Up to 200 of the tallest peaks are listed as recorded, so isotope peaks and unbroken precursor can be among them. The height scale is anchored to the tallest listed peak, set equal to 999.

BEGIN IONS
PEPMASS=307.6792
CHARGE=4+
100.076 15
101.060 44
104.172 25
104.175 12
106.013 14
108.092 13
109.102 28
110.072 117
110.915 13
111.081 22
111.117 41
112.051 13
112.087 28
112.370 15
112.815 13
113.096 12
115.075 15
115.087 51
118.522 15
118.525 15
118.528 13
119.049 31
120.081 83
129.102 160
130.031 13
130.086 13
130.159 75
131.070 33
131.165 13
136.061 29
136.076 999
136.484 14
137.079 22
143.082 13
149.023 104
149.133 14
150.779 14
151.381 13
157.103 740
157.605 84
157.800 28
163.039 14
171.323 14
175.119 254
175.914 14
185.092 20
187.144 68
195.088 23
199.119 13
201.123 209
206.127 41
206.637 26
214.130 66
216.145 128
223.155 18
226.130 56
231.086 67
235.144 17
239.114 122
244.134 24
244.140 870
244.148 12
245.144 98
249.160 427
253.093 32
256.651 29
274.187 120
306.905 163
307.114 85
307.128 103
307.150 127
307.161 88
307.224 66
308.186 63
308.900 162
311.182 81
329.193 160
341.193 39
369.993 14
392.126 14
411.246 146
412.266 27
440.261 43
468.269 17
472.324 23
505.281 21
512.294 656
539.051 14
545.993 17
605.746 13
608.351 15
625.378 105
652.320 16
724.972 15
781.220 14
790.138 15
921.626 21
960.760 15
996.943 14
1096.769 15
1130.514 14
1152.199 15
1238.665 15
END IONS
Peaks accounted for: y1 175.119; y2 274.187; y3 411.246; y3^2 206.127; y4 512.294; y4^2 256.651; y5 625.378; b2 244.140; b3 341.193; b4 440.261; y5-NH3 608.351; b2-H2O 226.130; a2 216.145; a4 412.266; int. SP 185.092; int. TH 239.114; imm. H 110.072; imm. R-NH3 112.087; imm. Y 136.076; imm. Y isotope 137.079; b2 isotope 245.144
Interpretation: RSPVYITHVR
Conf.: 99%
Other candidates: none found
PTMs: none | Error: -0.6 ppm | Intensity explained: 48% | Bond coverage: 8 of 9 | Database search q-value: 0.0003 | Observed mass: 1226.688 Da | Order taken from the database: R1-S2

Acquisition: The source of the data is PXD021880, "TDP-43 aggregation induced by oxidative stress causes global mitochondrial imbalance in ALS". The sample material stems from Mus musculus. The enzyme used for digestion was trypsin. Tandem mass spectra were obtained on Q Exactive HF. Where isotope peaks gave a fragment's charge, it was converted to its singly charged m/z.